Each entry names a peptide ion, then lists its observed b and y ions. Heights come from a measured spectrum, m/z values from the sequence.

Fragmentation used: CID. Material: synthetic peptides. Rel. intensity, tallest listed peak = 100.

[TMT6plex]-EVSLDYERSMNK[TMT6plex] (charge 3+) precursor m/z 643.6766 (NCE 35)
359.213	7	b1
376.276	7	y1
432.750	22	y5++
458.281	6	b2
490.319	9	y2
497.271	2	y6++
545.313	3	b3
578.803	100	y7++
611.319	16	b8++
621.359	7	y3
636.316	1	y8++
654.835	2	b9++
658.397	3	b4
692.858	1	y9++
708.391	13	y4
720.356	2	b10++
736.374	8	y10++
773.424	63	b5
777.377	6	b11++
785.908	9	y11++
936.488	3	b6
1065.530	5	b7

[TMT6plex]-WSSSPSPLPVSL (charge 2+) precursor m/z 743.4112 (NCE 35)
219.134	3	y2
415.255	46	y4
416.250	12	b1
503.282	1	b2
528.339	1	y5
590.314	5	b3
625.392	21	y6
677.346	100	b4
712.424	1	y7
809.477	14	y8
861.430	20	b6
896.509	3	y9
1070.573	2	y11
1071.567	72	b8
1267.688	13	b10

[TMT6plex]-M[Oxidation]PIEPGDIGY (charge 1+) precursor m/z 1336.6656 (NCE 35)
377.206	3	b1
587.342	10	b3
621.288	33	y6
716.385	69	b4
750.330	4	y7
870.459	3	b6
960.467	56	y9
985.486	100	b7
1098.570	40	b8
1155.592	13	b9

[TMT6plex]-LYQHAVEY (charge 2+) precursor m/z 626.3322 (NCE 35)
311.124	2	y2
386.221	30	b4++
410.192	2	y3
421.740	61	b5++
471.274	69	b6++
481.229	1	y4
506.318	2	b2
535.795	100	b7++
634.376	10	b3
771.435	10	b4
842.472	14	b5
941.541	11	b6

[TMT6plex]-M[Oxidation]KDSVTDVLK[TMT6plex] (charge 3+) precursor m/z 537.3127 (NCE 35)
294.718	1	y3++
310.667	3	b3++
352.231	3	y4++
354.183	2	b4++
376.276	78	y1
377.206	12	b1
402.755	10	y5++
403.718	10	b5++
452.289	2	y6++
454.241	12	b6++
489.360	100	y2
495.805	2	y7++
505.301	5	b2
511.755	32	b7++
553.319	5	y8++
561.289	80	b8++
588.428	14	y3
617.366	3	y9++
617.831	94	b9++
620.328	5	b3
703.455	12	y4
707.360	2	b4
804.503	12	y5
806.428	9	b5

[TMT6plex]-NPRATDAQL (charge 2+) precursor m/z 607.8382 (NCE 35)
334.706	1	b4++
344.213	12	b1
385.230	2	b5++
442.743	100	b6++
478.262	7	b7++
542.291	60	b8++
547.272	2	y5
871.463	19	y8
884.479	4	b6
955.516	4	b7
1083.574	1	b8

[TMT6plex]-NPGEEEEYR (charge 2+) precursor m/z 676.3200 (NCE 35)
338.182	82	y2
344.213	64	b1
441.266	2	b2
467.225	21	y3
498.287	4	b3
504.717	2	y8++
596.267	25	y4
627.330	29	b4
725.310	24	y5
756.373	27	b5
854.353	3	y6
885.415	31	b6
911.374	4	y7
1008.427	100	y8
1014.458	95	b7
1177.521	13	b8

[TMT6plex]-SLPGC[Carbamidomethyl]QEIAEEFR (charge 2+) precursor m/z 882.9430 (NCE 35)
317.202	16	b1
322.187	12	y2
430.286	28	b2
451.230	7	y3
580.273	3	y4
584.361	3	b4
651.310	9	y5
668.304	7	y11++
724.846	4	y12++
744.391	4	b5
764.394	15	y6
872.450	4	b6
893.436	3	y7
1001.492	16	b7
1021.495	4	y8
1114.576	12	b8
1181.526	4	y9
1185.614	8	b9
1238.547	10	y10
1314.656	13	b10
1335.600	100	y11
1443.699	20	b11
1448.684	10	y12
1590.767	4	b12